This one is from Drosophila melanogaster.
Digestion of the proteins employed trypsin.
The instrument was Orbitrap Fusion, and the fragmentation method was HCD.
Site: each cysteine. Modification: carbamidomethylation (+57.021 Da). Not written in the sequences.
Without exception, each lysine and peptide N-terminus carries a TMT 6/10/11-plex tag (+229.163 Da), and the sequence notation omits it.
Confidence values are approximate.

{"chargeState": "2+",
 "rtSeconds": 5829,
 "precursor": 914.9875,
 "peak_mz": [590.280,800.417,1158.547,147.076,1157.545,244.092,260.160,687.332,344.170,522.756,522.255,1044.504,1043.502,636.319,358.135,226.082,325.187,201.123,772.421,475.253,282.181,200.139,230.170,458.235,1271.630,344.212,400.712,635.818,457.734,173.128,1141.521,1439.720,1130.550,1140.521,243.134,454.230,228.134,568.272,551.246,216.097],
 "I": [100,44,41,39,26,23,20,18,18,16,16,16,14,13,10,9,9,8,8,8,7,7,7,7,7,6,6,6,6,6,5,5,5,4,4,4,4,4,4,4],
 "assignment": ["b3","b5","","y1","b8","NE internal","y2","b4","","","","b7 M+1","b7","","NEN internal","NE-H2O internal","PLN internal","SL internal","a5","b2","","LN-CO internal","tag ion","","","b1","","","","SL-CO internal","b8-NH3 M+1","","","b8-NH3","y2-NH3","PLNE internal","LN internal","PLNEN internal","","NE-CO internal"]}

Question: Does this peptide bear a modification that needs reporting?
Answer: No, nothing to report.

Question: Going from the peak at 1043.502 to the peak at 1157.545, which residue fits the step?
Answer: The spacing of 114.043 matches asparagine (N), whose residue mass is 114.043.

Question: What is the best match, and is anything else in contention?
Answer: {"NMDPLNENIVSLLQ": "99%"}

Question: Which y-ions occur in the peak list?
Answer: y1 and y2.

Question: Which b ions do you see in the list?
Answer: b1, b2, b3, b4, b5, b7 and b8.

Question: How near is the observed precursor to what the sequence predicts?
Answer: Calculation gives m/z 914.9874, hence an error of +0.1 ppm.

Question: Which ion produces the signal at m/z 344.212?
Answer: m/z 344.212 is labelled b1, which refers to the first residue (N), charge 1+.